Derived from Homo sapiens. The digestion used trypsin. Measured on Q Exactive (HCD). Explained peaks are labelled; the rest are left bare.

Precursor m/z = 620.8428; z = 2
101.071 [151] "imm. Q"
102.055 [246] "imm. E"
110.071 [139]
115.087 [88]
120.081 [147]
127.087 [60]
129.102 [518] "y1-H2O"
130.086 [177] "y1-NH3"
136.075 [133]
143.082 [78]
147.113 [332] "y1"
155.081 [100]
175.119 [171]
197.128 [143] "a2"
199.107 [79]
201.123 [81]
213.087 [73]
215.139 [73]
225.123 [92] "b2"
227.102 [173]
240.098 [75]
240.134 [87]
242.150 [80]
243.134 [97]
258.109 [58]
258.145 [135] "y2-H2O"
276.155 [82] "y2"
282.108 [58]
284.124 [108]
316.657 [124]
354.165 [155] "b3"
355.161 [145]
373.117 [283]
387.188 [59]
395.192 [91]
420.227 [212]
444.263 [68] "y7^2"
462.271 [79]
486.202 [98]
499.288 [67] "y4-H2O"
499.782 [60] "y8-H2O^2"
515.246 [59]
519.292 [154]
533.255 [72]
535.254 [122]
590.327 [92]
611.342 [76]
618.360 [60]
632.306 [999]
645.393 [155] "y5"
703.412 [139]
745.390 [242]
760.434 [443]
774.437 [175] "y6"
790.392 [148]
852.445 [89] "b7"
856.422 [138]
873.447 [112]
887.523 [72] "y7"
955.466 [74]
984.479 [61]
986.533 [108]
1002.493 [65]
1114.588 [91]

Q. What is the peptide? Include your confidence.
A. [Gln->pyro-Glu]-QLELEKQLEK (confident)
Probable second peptide in the scan: AAVKGYLGPEQLPDC[Carbamidomethyl]LK (3+, m/z 620.33): b2 143.082, b3 242.150, y3 420.227, y4 535.254, b6 590.327, y5 632.306, b7 703.412, y6 745.390, b8 760.434, y7 873.447, b10 986.533, y8 1002.493, b11 1114.588